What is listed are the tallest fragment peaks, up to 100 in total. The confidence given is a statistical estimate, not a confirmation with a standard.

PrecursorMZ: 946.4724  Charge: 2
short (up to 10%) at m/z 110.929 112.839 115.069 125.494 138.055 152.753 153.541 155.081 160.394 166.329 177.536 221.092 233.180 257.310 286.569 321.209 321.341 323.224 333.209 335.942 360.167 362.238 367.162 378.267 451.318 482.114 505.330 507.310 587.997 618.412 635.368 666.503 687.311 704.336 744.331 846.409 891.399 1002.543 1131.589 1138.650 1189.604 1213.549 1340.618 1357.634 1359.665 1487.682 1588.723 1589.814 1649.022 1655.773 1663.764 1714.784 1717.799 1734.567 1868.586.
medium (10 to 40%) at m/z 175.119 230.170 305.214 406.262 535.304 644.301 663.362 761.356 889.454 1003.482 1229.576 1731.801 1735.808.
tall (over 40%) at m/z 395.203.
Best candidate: [TMTpro]-TEQPELEGPPDGYR (confidence 0.99)
PTMs: a TMTpro tag on the N-terminus
Chemical formula: C76[13C]7H127N19[15N]2O29
Calculated monoisotopic mass: 1890.9284 Da
Precursor error: +1.0 ppm
Share of listed intensity explained: 57%
Cleavages seen: 9 of 13
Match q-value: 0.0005
From protein: Nucleolar RNA helicase 2 (Ddx21, Q9JIK5)
Taxon: Mus musculus
Observed mass: 1890.930 Da
Peak labels:
m/z 155.081: int. GP
m/z 175.119: y1
m/z 221.092: int. GY
m/z 305.214: whole tag
m/z 367.162: int. GPPD
m/z 378.267: a1
m/z 395.203: y3
m/z 406.262: b1
m/z 507.310: a2
m/z 535.304: b2
m/z 635.368: a3
m/z 663.362: b3
m/z 687.311: y6-NH3
m/z 704.336: y6
m/z 744.331: y7-NH3
m/z 761.356: y7
m/z 889.454: b5
m/z 1002.543: b6
m/z 1003.482: y9
m/z 1131.589: b7
m/z 1229.576: y11
m/z 1340.618: y12-NH3
m/z 1357.634: y12

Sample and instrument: The analysed material came from Mus musculus. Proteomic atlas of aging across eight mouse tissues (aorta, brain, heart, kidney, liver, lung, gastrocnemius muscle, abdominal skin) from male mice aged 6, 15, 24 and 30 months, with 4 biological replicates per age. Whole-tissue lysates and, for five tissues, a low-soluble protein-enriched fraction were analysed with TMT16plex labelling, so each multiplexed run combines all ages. Sample conditions: strain: C57BL/6J; genotype: wild type; mixed in run: ages 6, 15, 24 and 30 months. Enzymatic digestion was performed using trypsin. Instrument of acquisition: Orbitrap Fusion Lumos.